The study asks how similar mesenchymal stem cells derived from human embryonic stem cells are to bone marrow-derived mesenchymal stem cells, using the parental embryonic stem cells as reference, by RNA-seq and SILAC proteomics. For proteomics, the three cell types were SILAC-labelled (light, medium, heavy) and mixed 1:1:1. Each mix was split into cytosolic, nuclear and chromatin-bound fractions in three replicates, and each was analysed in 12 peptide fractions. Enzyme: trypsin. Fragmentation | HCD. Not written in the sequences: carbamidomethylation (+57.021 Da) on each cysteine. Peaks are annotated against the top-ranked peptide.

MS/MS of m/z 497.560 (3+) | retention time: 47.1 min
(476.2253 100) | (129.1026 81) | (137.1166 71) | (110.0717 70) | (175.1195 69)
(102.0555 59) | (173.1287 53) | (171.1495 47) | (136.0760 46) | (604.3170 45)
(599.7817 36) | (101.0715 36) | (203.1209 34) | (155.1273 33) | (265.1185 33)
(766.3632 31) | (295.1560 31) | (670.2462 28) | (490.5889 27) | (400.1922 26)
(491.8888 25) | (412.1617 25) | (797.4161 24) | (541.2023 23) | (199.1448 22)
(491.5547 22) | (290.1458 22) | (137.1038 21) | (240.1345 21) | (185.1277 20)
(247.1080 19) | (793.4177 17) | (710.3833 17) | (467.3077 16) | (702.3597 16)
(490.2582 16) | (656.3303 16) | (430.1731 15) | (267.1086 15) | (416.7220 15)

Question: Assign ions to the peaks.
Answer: 175.1195 y1, 290.1458 y2, 476.2253 y3, 604.3170 y4, 599.7817 y9^2+, 400.1922 y9^3+, 430.1731 b3, 412.1617 b3-18, 541.2023 b4-18, 670.2462 b5-18, 102.0555 a1, 265.1185 a2, 491.5547 precursor-18^3+, 491.8888 precursor-17^3+, 267.1086 internal HE, 101.0715 immonium Q, 110.0717 immonium H, 136.0760 immonium Y

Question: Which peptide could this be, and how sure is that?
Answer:
#1 EYHEEAQKWDR - 99%